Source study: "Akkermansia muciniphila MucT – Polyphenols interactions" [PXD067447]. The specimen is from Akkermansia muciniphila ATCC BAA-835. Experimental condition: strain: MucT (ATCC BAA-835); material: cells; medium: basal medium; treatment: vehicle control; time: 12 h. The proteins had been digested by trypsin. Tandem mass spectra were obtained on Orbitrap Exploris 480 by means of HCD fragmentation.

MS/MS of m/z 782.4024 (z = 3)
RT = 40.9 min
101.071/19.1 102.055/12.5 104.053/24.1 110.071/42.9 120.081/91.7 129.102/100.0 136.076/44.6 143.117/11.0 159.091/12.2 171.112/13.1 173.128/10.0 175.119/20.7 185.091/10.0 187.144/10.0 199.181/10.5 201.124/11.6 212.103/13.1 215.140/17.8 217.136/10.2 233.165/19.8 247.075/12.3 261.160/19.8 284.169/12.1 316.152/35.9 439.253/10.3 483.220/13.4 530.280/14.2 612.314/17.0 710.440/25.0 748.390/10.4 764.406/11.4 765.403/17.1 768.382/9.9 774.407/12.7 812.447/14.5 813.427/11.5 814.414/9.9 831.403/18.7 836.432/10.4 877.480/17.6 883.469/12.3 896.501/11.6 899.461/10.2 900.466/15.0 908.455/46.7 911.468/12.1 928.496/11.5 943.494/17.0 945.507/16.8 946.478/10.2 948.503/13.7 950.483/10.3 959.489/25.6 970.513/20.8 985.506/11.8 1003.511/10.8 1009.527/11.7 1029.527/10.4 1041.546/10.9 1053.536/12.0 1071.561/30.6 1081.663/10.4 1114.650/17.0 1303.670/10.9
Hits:
* SDILTPNFGESITSATVAAWHK - good
Modifications: none
Formula: C105H161N27O34
Calculated mass: 2344.1699 Da
Mass error: +6.6 ppm
Backbone bonds with an ion: 8 of 21
Observed mass: 2344.185 Da
Order not shown by the fragments: S1-I3, L4-T5, P6-I12, T16-V17, A18-W20, H21-K22
Ions assigned:
284.169 → y2
612.314 → y5
812.447 → y7
883.469 → y8
970.513 → y9
1071.561 → y10
908.455 → y17++
316.152 → b3
530.280 → b5
129.102 → y1-H2O
1053.536 → y10-H2O
899.461 → y17-H2O++
950.483 → y18-NH3++
102.055 → Imm-E
110.071 → Imm-H
120.081 → Imm-F
159.091 → Imm-W